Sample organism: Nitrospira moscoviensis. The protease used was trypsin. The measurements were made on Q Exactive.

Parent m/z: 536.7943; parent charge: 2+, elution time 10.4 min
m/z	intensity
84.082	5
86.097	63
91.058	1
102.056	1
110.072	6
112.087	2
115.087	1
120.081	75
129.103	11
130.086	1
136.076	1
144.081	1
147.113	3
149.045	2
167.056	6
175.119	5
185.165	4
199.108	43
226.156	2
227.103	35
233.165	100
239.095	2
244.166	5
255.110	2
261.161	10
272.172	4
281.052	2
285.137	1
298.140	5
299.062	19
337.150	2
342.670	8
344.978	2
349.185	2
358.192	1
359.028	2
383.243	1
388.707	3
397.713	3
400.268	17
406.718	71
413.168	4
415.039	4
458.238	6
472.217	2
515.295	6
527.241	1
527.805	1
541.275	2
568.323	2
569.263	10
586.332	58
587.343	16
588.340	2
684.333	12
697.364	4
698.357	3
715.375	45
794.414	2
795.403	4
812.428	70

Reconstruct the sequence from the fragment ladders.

Neutral mass 1071.574 Da (precursor m/z 536.7943, 2+).

The y-ion series, read from the C-terminus, with a start of 19.018 (water plus a proton):
y1 147.113: +128.095 = K
y2 244.166: +97.053 = P
y3 400.268: +156.102 = R
y4 515.295: +115.027 = D
y5 586.332: +71.037 = A
y6 715.375: +129.043 = E
y7 812.428: +97.053 = P
Subtract the last y ion from the whole peptide (MH+): 260.15 = possibly F + L/I (order not shown)

Together the steps give {260.15}PEADRPK, with each open stretch written as its mass.

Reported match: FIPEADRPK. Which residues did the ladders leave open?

FI accounts for the 260.15 gap (calc. 260.152).
The whole peptide comes to 1071.571 Da, against 1071.574 measured.

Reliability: near certain, 99%
Fragment ions: 147.113 (y1), 244.166 (y2), 400.268 (y3), 515.295 (y4), 586.332 (y5), 715.375 (y6), 358.192 (y6^2), 812.428 (y7), 406.718 (y7^2), 261.161 (b2), 129.103 (y1-18), 130.086 (y1-17), 226.156 (y2-18), 383.243 (y3-17), 568.323 (y5-18), 697.364 (y6-18), 349.185 (y6-18^2), 794.414 (y7-18), 795.403 (y7-17), 397.713 (y7-18^2), 233.165 (a2), 199.108 (int. PE-28), 227.103 (int. PE), 298.140 (int. PEA), 413.168 (int. PEAD), 472.217 (int. EADR), 84.082 (immonium K-17), 86.097 (immonium L/I), 102.056 (immonium E), 112.087 (immonium R-17), 120.081 (immonium F)